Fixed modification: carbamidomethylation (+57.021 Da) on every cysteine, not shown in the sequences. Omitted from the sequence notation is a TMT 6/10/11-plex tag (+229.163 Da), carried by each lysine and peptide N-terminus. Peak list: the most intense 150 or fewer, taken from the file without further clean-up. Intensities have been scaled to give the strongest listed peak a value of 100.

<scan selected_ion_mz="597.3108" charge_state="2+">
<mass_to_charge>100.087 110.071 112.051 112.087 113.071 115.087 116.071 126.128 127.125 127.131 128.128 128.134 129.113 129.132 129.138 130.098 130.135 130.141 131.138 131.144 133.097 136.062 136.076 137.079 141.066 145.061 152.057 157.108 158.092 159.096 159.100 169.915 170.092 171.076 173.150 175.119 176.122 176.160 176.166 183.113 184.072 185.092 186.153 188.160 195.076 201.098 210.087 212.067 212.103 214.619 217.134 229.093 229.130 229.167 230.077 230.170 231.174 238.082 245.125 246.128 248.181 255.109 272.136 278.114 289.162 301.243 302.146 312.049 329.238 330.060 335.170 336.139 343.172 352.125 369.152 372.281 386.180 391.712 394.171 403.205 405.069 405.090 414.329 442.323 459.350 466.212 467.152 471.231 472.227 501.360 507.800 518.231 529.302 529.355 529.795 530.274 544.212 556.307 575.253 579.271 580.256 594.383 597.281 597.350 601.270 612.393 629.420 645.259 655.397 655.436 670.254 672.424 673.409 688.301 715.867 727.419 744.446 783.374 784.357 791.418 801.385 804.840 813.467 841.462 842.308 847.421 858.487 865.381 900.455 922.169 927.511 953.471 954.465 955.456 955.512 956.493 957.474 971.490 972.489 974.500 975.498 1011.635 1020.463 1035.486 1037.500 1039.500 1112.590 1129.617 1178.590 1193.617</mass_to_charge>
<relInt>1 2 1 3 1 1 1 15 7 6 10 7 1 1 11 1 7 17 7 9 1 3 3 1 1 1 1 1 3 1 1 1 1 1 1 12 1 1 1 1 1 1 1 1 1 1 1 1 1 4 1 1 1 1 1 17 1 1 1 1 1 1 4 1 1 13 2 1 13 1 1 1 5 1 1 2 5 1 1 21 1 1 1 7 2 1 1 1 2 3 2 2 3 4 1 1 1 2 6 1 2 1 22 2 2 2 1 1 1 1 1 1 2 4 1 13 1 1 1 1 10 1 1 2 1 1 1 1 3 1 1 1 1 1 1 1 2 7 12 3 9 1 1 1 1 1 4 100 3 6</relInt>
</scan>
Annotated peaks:
mz,ion
175.119,y1
289.162,y2
403.205,y3
518.231,y4
865.381,y7
329.238,b1
442.323,b2
529.355,b3
791.418,b5
157.108,y1-H2O
158.092,y1-NH3
272.136,y2-NH3
386.180,y3-NH3
601.270,y5-CH4SO
688.301,y6-CH4SO
801.385,y7-CH4SO
612.393,b4-CH4SO
727.419,b5-CH4SO
841.462,b6-CH4SO
301.243,a1
414.329,a2
501.360,a3
1193.617,parent
112.087,immonium R-NH3
129.113,immonium R
230.170,tag ion
126.128,reporter
127.125,reporter
127.131,reporter
128.128,reporter
128.134,reporter
129.132,reporter
129.138,reporter
130.135,reporter
130.141,reporter
131.138,reporter
131.144,reporter
159.096,y1-NH3 isotope
176.122,y1 isotope
231.174,tag ion isotope
Suggested sequence: VLSM[Oxidation]DNNR
Reliability: 99%
Other candidates: -
Molecular formula: C45[13C]4H85N14[15N]O17S
Intensity explained: 50%
Neutral mass: 1192.607 Da
Specificity: one end was not made by the enzyme

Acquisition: The sample originates from Homo sapiens. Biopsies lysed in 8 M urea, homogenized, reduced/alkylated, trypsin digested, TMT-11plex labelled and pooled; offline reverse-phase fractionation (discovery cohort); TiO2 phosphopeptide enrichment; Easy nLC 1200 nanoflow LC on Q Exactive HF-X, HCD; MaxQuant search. Experimental condition: material: esophageal biopsy; multiplexed: Barrett's esophagus, paired adjacent normal and non-Barrett's control biopsies. Protease for the digest: trypsin. The experiment used Q Exactive HF-X as its mass spectrometer. Fragments with a clear isotope pattern were recalculated as singly charged ions.